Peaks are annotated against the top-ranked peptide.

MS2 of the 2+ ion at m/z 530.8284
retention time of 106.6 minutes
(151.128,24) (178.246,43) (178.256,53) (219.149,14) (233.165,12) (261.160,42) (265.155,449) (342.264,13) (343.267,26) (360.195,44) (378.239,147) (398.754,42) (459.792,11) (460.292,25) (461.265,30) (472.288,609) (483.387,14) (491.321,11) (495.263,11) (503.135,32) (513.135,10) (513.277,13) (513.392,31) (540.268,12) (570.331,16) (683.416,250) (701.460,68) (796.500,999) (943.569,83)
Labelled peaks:
233.165: int. IF-CO
261.160: int. IF
265.155: y2+
360.195: b3+
378.239: y3+
491.321: y4+
570.331: b5+
683.416: b6+
701.460: y6+
796.500: b7+
943.569: b8+
Peptide candidates:
#1 M(ox)VLPLLIFV, probability 0.99
Theoretical neutral mass: 1059.6402 Da; Error: +1.9 ppm; Share of listed intensity explained: 68%; Bonds covered: 5 of 8; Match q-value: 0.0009; Protein: Endoplasmic reticulum membrane protein complex subunit 7 (EMC7, Q9NPA0); Location: 169-177

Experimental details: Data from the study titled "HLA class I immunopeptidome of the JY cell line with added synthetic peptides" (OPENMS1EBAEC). The sample was obtained from Homo sapiens. There was no protease digestion in this experiment. These are CID spectra.